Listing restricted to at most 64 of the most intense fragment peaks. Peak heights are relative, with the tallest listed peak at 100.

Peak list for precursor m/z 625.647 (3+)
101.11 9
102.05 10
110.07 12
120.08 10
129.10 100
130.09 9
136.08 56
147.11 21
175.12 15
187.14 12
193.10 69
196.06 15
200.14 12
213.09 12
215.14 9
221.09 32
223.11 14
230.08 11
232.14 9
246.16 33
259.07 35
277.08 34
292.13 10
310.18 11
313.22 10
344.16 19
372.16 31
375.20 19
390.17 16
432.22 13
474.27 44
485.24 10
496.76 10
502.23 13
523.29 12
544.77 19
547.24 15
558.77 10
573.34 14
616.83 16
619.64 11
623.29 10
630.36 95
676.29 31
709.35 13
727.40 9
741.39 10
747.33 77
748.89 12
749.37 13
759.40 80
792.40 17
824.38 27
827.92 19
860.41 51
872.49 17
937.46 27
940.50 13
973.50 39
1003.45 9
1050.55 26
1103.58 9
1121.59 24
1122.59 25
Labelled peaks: y1 +R = 175.12 | y2 +A = 246.16 | y3 +E = 375.20 | y4 +V = 474.27 | y5 +V = 573.34 | y6 +G = 630.36 | y7 +E = 759.40 | y8 +L = 872.49 | y13 2+ = 748.89 | y14 2+ +S = 792.40 | y15 2+ +A = 827.92 | b2 +GY = 221.09 | b3 +A = 292.13 | b9 = 1003.45 | b9 2+ = 502.23 | b10 2+ +L = 558.77 | b11 2+ +E = 623.29 | y7-H2O = 741.39 | a2 = 193.10 | p-H2O 3+ = 619.64 | int(TL-CO) = 187.14 | int(TL) = 215.14 | immonium K = 101.11 | immonium E = 102.05 | immonium H = 110.07 | immonium Y = 136.08
Putative IDs: {"GYASHEKETLEGVVEAR": "confident, 99%"}
Formula: C80H127N23O29; Monoisotopic mass: 1873.9170 Da; Matched intensity: 43%; Bonds covered: 11 of 16; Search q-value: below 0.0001; Precursor neutral mass: 1873.919 Da
Further peaks fit a co-eluting peptide: KALLDADVNYK, charge 2, m/z 625.34; its peaks: y1 = 147.11 | b2 = 200.14 | y2 = 310.18 | b3 = 313.22 | y4 = 523.29 | y6 = 709.35 | b7 = 727.40 | y7 = 824.38 | y8 = 937.46 | y9 = 1050.55 | b10 = 1103.58 | y10 = 1121.59

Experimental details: Enzymatic digestion was performed using trypsin. Spectra from Orbitrap Exploris 480, fragmentation method HCD.